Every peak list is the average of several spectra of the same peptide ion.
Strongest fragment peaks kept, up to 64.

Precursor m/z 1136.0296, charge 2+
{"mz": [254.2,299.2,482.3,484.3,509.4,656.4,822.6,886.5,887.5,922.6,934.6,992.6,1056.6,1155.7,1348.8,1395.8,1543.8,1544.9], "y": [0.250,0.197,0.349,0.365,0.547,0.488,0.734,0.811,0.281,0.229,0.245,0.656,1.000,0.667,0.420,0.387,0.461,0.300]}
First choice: IDEAADLMQEVAVETFGSM[Oxidation]AK
Est. probability: 90%
Alternatives: nothing close
Theoretical neutral mass: 2270.0447 Da
Intensity explained: 58%
Bond coverage: 6 of 20
Residues the ladder does not order: I1-L7, M8-E10, A12-V13, E14-T15, G17-K21
Labelled peaks: 1056.6 -> y10, 886.5 -> y8, 1155.7 -> y11, 509.4 -> y5, 656.4 -> y6, 1543.8 -> y14, 482.3 -> b5-18, 1544.9 -> y14+i, 887.5 -> y8+i

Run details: The sample was sourced from Zea mays. Fragmentation was carried out by HCD. Fragment m/z values are accurate only to about 0.5.